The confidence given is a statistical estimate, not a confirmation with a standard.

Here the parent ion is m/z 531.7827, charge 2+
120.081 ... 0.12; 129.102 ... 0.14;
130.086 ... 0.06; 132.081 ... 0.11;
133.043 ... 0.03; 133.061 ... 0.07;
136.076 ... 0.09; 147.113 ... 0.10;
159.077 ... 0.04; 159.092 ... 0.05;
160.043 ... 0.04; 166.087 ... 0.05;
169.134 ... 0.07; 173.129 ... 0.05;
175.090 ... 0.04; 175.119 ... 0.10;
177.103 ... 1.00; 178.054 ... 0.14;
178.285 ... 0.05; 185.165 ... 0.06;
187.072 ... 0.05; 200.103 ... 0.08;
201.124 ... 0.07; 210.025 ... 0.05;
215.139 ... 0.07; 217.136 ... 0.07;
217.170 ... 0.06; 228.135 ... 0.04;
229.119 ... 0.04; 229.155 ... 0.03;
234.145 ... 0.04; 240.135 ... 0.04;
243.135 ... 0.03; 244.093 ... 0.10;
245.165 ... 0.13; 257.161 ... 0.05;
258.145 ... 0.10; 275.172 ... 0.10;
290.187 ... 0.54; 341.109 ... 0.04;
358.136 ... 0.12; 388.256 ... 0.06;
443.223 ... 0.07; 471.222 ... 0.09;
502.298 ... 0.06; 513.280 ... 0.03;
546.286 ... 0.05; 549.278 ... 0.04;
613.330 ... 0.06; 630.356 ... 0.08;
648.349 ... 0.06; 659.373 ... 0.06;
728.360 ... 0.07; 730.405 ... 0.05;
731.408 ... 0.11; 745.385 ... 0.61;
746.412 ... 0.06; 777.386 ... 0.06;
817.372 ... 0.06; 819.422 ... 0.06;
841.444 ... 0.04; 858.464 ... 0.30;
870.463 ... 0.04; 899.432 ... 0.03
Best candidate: [Carbamidomethyl]-FLDQNLQK [fairly high]
PTMs: carbamidomethylation on the N-terminus; Error: +0.3 ppm; Intensity explained: 62%; Cleavages seen: 7 of 7; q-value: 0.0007; From protein: Desmoplakin (Dsp, E9Q557); Residues: 1069-1076; Measured neutral mass: 1061.551 Da; Order not fixed by the main ion series: none
Peaks accounted for:
120.081 ... 0.12 [immonium F]; 129.102 ... 0.14 [y(1)-H2O];
130.086 ... 0.06 [y(1)-NH3]; 132.081 ... 0.11 [n/a];
133.043 ... 0.03 [n/a]; 133.061 ... 0.07 [n/a];
136.076 ... 0.09 [n/a]; 147.113 ... 0.10 [y(1)];
159.077 ... 0.04 [n/a]; 159.092 ... 0.05 [n/a];
160.043 ... 0.04 [n/a]; 166.087 ... 0.05 [n/a];
169.134 ... 0.07 [n/a]; 173.129 ... 0.05 [n/a];
175.090 ... 0.04 [n/a]; 175.119 ... 0.10 [n/a];
177.103 ... 1.00 [a(1)]; 178.054 ... 0.14 [n/a];
178.285 ... 0.05 [n/a]; 185.165 ... 0.06 [n/a];
187.072 ... 0.05 [n/a]; 200.103 ... 0.08 [n/a];
201.124 ... 0.07 [internal LD-CO]; 210.025 ... 0.05 [n/a];
215.139 ... 0.07 [n/a]; 217.136 ... 0.07 [n/a];
217.170 ... 0.06 [n/a]; 228.135 ... 0.04 [internal NL];
229.119 ... 0.04 [internal LD]; 229.155 ... 0.03 [n/a];
234.145 ... 0.04 [n/a]; 240.135 ... 0.04 [n/a];
243.135 ... 0.03 [n/a]; 244.093 ... 0.10 [internal DQ];
245.165 ... 0.13 [n/a]; 257.161 ... 0.05 [y(2)-H2O];
258.145 ... 0.10 [y(2)-NH3]; 275.172 ... 0.10 [y(2)];
290.187 ... 0.54 [a(2)]; 341.109 ... 0.04 [n/a];
358.136 ... 0.12 [internal DQN]; 388.256 ... 0.06 [y(3)];
443.223 ... 0.07 [n/a]; 471.222 ... 0.09 [internal LDQN];
502.298 ... 0.06 [y(4)]; 513.280 ... 0.03 [n/a];
546.286 ... 0.05 [n/a]; 549.278 ... 0.04 [n/a];
613.330 ... 0.06 [y(5)-NH3]; 630.356 ... 0.08 [y(5)];
648.349 ... 0.06 [n/a]; 659.373 ... 0.06 [n/a];
728.360 ... 0.07 [y(6)-NH3]; 730.405 ... 0.05 [n/a];
731.408 ... 0.11 [n/a]; 745.385 ... 0.61 [y(6)];
746.412 ... 0.06 [n/a]; 777.386 ... 0.06 [n/a];
817.372 ... 0.06 [n/a]; 819.422 ... 0.06 [n/a];
841.444 ... 0.04 [y(7)-NH3]; 858.464 ... 0.30 [y(7)];
870.463 ... 0.04 [n/a]; 899.432 ... 0.03 [b(7)-NH3]

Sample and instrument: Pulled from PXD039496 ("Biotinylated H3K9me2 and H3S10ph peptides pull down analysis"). Taxon: Mus musculus. Experimental condition: strain: EGFP-SSC cell line; material: spermatogonial stem cell lysate; time: 48 h differentiation co-culture; extract: biotin-streptavidin peptide pull-down, on-bead digest. Proteolysis: trypsin. Analysis was carried out on Orbitrap Fusion Lumos. Fragments with a clear isotope pattern were recalculated as singly charged ions.